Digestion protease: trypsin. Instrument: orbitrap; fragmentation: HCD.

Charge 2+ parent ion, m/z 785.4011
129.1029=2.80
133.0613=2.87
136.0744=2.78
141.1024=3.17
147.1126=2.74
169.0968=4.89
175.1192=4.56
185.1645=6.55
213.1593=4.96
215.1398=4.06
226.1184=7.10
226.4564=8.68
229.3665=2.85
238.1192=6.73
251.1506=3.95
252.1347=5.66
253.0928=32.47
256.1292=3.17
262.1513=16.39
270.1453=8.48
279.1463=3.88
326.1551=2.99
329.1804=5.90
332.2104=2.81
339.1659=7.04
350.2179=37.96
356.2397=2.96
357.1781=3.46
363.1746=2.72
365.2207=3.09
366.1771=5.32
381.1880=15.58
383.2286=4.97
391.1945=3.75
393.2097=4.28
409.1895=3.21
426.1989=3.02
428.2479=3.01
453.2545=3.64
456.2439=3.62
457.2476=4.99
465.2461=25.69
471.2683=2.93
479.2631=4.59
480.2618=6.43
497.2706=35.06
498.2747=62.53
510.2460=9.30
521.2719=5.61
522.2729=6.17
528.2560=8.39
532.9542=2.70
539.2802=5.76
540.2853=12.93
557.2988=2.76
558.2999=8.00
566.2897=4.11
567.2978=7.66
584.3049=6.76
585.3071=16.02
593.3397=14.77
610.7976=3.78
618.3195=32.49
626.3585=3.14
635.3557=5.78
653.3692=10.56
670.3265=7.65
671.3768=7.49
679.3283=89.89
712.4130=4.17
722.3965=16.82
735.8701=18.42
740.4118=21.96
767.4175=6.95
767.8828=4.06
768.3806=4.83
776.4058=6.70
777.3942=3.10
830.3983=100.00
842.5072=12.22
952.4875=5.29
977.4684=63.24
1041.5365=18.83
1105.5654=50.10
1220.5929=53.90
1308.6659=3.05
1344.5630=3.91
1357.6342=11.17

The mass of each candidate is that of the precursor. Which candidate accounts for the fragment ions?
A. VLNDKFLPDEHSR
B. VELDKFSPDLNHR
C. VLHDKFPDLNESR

C (VLHDKFPDLNESR).

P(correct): 99%
Peak assignments: 175.1192 y1 | 185.1645 a2 | 213.1593 b2 | 251.1506 LH internal | 253.0928 HD internal | 262.1513 y2 | 332.2104 b3-H2O | 339.1659 LNE-H2O internal | 350.2179 b3 | 357.1781 LNE internal | 366.1771 LHD internal | 381.1880 HDK internal | 391.1945 y3 | 465.2461 b4 | 528.2560 HDKF internal | 593.3397 b5 | 610.7976 y10^2 | 618.3195 y5 | 670.3265 y11-H2O^2 | 679.3283 y11^2 | 712.4130 a6 | 722.3965 b6-H2O | 735.8701 y12^2 | 740.4118 b6 | 776.4058 p-H2O^2 | 830.3983 y7 | 952.4875 b8 | 977.4684 y8 | 1105.5654 y9 | 1220.5929 y10 | 1308.6659 b11 | 1357.6342 y11